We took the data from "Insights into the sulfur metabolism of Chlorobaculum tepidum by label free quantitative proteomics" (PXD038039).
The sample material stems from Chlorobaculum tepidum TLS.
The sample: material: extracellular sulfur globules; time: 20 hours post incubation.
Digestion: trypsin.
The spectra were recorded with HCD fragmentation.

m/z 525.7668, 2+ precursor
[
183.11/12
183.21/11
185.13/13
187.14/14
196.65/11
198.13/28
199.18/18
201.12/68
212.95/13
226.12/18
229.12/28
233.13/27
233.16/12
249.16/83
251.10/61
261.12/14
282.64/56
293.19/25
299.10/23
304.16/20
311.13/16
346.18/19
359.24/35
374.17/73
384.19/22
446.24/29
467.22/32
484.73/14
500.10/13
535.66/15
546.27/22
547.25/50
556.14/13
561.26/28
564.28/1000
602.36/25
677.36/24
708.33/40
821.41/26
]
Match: (-17.03)-QVYIPYER
Probability: 99%
Alternatives: -
Modifications: cyclisation to pyroglutamate on the N-terminus; Chemical formula: C50H71N11O14; Theoretical neutral mass: 1049.5182 Da; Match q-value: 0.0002; Protein match: Transcription termination/antitermination protein NusG (nusG, Q8KG20); Position in protein: 50-57; Species: Chlorobaculum tepidum
Peak assignments:
183.11  a2
233.13  int PY-CO
261.12  int PY
282.64  y4(2+)
304.16  y2
346.18  a3
374.17  b3
467.22  y3
546.27  y4-H2O
547.25  y4-NH3
564.28  y4
677.36  y5